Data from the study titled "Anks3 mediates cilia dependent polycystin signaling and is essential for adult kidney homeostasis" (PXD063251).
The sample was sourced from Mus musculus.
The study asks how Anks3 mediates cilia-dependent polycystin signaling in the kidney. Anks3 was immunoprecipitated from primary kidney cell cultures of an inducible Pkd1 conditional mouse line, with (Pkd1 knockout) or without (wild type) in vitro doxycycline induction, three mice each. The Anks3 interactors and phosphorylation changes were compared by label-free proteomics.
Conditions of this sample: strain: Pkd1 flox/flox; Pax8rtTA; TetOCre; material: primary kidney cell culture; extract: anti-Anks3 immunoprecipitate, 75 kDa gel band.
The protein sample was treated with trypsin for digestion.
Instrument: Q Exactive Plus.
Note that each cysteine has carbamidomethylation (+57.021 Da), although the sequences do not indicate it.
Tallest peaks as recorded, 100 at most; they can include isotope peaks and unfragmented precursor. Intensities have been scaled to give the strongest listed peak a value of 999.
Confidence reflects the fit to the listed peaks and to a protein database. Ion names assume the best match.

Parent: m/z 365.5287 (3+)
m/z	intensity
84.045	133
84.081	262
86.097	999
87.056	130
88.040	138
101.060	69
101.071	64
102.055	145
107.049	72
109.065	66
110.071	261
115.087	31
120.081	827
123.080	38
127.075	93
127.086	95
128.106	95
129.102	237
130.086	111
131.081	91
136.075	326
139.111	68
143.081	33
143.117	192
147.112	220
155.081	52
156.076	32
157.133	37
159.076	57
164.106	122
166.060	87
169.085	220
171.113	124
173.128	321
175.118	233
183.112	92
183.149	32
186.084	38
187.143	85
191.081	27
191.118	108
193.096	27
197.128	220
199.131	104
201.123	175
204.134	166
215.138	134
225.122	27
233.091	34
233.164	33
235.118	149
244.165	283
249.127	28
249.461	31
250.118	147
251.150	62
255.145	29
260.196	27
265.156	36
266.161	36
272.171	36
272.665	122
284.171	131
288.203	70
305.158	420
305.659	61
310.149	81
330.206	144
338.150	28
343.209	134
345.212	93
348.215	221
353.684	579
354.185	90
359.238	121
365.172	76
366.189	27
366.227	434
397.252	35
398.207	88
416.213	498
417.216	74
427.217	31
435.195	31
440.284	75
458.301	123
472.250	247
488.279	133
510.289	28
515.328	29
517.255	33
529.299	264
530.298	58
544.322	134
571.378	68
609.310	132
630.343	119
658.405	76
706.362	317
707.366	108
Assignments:
175.118 y1 +R
272.171 y2 +P
343.209 y3 +A
472.250 y4 +E
609.310 y5 +H
305.158 y5^2+
706.362 y6 +P
353.684 y6^2+
427.217 y7^2+ +F
171.113 b2 +VA
255.145 y2-NH3
143.117 a2
435.195 int(PHEA)
84.045 immonium E-H2O
102.055 immonium E
110.071 immonium H
120.081 immonium F
305.659 y5^2+ M+1
354.185 y6^2+ M+1
707.366 y6 M+1
Ranking:
1. VAAFPHEAPR [0.99]
Molecular formula: C50H75N15O13
Theoretical neutral mass: 1093.5669 Da
Precursor error: -2.4 ppm
Bonds covered: 8 of 9
Protein: Tyrosine-protein phosphatase non-receptor type 13 (Ptpn13, Q64512)
Taxon: Mus musculus
Residues whose order the peaks leave open: V1-A2